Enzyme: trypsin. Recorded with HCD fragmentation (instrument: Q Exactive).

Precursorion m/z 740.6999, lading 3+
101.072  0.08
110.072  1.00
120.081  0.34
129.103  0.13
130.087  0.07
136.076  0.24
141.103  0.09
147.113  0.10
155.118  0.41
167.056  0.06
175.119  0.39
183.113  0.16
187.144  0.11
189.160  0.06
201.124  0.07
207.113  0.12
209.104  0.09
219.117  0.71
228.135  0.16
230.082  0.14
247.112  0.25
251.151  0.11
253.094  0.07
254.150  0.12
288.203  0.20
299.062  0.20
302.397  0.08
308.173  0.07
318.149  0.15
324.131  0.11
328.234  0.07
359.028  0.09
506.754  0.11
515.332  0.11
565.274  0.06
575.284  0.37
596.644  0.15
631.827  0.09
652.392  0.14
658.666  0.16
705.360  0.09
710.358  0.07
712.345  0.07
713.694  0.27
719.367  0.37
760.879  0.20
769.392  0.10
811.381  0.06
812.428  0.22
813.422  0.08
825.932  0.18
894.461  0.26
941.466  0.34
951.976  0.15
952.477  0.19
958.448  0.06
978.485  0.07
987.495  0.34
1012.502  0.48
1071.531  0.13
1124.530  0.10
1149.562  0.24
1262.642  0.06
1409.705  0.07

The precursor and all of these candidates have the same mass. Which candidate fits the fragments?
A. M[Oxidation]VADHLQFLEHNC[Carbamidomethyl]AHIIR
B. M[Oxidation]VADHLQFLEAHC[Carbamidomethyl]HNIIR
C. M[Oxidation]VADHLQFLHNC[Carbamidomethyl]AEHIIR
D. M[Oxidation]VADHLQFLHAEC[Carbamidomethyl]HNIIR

The answer is D.

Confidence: high
Peak identities:
* 175.119 = y1 +R
* 288.203 = y2 +I
* 515.332 = y4 +NI
* 652.392 = y5 +H
* 812.428 = y6 +C[Carbamidomethyl]
* 941.466 = y7 +E
* 1012.502 = y8 +A
* 506.754 = y8++
* 1149.562 = y9 +H
* 575.284 = y9++
* 1262.642 = y10 +L
* 631.827 = y10++
* 1409.705 = y11 +F
* 705.360 = y11++
* 769.392 = y12++ +Q
* 825.932 = y13++ +L
* 894.461 = y14++ +H
* 951.976 = y15++ +D
* 987.495 = y16++ +A
* 658.666 = y16+++
* 247.112 = b2 +M[Oxidation]V
* 318.149 = b3 +A
* 811.381 = b7
* 958.448 = b8 +F
* 1071.531 = b9 +L
* 760.879 = y12-NH3++
* 978.485 = y16-H2O++
* 183.113 = b2-CH4SO
* 254.150 = b3-CH4SO
* 219.117 = a2
* 719.367 = parent-CH4SO+++
* 209.104 = int. HA
* 228.135 = int. NI
* 251.151 = int. HL
* 253.094 = int. DH
* 324.131 = int. ADH
* 101.072 = imm. Q
* 110.072 = imm. H
* 120.081 = imm. F
* 952.477 = y15++ 13C